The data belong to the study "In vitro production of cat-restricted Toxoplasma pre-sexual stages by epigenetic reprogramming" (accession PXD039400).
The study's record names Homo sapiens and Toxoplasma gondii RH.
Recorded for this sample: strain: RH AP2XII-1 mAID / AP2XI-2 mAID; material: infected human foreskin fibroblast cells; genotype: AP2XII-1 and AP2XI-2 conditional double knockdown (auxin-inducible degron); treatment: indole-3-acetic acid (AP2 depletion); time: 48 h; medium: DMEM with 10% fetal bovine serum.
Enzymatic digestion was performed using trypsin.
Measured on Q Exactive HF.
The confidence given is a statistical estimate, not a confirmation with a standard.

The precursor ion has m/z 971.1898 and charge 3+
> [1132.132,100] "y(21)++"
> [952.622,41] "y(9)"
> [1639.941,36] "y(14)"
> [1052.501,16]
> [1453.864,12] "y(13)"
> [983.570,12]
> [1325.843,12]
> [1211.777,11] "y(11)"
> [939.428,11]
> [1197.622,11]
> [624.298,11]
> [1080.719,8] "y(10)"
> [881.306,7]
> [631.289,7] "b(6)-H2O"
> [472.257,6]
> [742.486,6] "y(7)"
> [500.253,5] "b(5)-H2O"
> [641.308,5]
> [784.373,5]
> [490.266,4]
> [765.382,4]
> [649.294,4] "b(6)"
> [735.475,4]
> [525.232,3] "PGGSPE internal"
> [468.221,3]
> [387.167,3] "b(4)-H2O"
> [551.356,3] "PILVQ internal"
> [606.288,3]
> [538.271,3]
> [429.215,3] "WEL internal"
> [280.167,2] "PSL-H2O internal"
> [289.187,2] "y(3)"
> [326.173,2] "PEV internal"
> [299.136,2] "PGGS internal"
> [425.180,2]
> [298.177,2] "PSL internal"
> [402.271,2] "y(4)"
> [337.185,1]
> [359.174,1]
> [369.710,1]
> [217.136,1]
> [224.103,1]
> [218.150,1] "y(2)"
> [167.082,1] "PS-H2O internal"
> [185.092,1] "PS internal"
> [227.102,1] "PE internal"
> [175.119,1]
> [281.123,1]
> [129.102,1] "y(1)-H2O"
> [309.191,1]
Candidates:
- YGPSLMPGGSPEVWELMKPILVQIAAK - 90%
PTMs: none
Monoisotopic mass: 2910.5387 Da
Precursor error: +3.0 ppm
Intensity explained: 67%
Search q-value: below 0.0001
Source protein: 6-phosphogluconate dehydrogenase, decarboxylating (BN1205_069740, B9Q3G7)
Protein positions: 138-164
Protein's organism: Toxoplasma gondii
Order not fixed by the main ion series: Y1-M6, P7-V13, E15-L16, P19-I20, L21-Q23, A26-K27